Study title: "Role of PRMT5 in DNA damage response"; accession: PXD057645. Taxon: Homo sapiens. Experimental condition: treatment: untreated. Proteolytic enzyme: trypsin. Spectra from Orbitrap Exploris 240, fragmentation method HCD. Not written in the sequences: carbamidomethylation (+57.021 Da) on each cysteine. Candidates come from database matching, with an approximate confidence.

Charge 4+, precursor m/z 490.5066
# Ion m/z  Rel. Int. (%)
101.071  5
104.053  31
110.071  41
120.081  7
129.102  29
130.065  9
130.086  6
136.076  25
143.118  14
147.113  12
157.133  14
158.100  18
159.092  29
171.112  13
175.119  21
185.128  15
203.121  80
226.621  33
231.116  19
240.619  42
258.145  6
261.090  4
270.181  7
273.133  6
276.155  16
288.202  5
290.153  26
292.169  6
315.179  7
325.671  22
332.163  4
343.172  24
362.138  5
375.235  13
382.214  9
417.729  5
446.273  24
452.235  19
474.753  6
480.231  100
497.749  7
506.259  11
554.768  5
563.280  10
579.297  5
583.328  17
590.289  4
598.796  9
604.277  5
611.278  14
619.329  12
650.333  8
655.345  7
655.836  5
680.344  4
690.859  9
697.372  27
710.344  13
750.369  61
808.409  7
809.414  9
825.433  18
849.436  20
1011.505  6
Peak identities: y1 = 175.12, y2 = 288.20, y3 = 375.24, y4 = 446.27, y5 = 583.33, y5++ = 292.17, y6 = 697.37, y7 = 825.43, y8 = 1011.51, y8++ = 506.26, y9++ = 563.28, y10++ = 598.80, y11++ = 655.35, y12++ = 690.86, b3 = 343.17, b4 = 480.23, b4++ = 240.62, b5 = 579.30, b5++ = 290.15, b6 = 650.33, b6++ = 325.67, b7++ = 382.21, b8++ = 417.73, b9++ = 474.75, y6-NH3 = 680.34, y7-NH3 = 808.41, y8-NH3++ = 497.75, y9-NH3++ = 554.77, y10-NH3++ = 590.29, a3 = 315.18, a4 = 452.24, internal VA-CO = 143.12, internal AL-CO = 157.13, internal VA = 171.11, internal AL = 185.13, Q immonium = 101.07, H immonium = 110.07, W immonium = 159.09
ID: RGEHVALANWQNHASLR [99%]
Chemical formula: C84H131N31O24
Matched intensity: 57%
Backbone bonds with an ion: 14 of 16
Source protein: Translation initiation factor eIF2B subunit delta (EIF2B4, Q9UI10)
Position in protein: 467-483
Species: Homo sapiens
Measured neutral mass: 1957.997 Da